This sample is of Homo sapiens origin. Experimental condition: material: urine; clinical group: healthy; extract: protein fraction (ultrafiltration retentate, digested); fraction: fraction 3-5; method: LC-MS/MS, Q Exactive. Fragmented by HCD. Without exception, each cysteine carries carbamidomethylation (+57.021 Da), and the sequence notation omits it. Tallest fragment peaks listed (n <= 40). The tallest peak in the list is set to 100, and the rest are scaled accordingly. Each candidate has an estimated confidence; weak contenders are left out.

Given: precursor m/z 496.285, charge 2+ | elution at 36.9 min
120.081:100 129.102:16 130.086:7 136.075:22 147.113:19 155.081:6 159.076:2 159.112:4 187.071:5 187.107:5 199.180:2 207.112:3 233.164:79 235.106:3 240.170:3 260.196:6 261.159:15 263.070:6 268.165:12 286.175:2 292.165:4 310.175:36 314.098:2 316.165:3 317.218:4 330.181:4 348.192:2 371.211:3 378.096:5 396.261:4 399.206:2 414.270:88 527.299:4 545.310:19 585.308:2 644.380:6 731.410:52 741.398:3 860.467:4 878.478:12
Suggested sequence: LFSVMPGLK, very strong
Theoretical neutral mass: 990.5572 Da | Backbone bonds with an ion: 8 of 8 | Source protein: Inter-alpha-trypsin inhibitor heavy chain H4 (ITIH4, Q14624) | Residues: 818-826 | Observed mass: 990.555 Da
Assigned peaks: F immonium = 120.081; y4 = 414.270; a2 = 233.164; y7 = 731.410; y1 = 147.113; y5 = 545.310; y1-H2O = 129.102; b2 = 261.159; int(PGL) = 268.165; y8 = 878.478; y1-NH3 = 130.086; y6 = 644.380; int(PG) = 155.081; y2 = 260.196; int(SV) = 187.107; int(SV-CO) = 159.112; y4-H2O = 396.261; b3-H2O = 330.181; y3 = 317.218; y8-H2O = 860.467; int(FS-CO) = 207.112; int(FS) = 235.106; int(MPGL) = 399.206; b3 = 348.192